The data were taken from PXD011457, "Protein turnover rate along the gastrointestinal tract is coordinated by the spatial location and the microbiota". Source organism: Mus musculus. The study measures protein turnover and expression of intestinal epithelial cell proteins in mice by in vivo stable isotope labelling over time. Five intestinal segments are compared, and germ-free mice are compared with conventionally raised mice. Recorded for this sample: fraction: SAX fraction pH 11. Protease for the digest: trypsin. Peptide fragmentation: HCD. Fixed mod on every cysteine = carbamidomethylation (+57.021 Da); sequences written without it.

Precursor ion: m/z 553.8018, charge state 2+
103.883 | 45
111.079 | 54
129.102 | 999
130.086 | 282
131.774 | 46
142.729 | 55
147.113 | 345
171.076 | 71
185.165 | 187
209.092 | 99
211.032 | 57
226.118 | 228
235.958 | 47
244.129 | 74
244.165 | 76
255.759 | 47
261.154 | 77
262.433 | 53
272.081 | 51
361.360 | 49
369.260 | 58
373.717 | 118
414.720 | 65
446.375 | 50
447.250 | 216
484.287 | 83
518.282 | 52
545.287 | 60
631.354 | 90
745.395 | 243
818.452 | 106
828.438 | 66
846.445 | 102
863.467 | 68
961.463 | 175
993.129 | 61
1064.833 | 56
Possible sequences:
#1 VIRDFNTNK 99%
Elemental formula: C48H79N15O15 | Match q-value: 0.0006 | Residues the ladder does not order: V1-R3
Assigned peaks:
y1+	147.113
y2+	261.154
b3+	369.260
b4+	484.287
b5+	631.354
b6+	745.395
b7+	846.445
y1-H2O+	129.102
y1-NH3+	130.086
y2-NH3+	244.129
b7-H2O+	828.438
b7-H2O++	414.720
a2+	185.165
a7+	818.452
prec-NH3++	545.287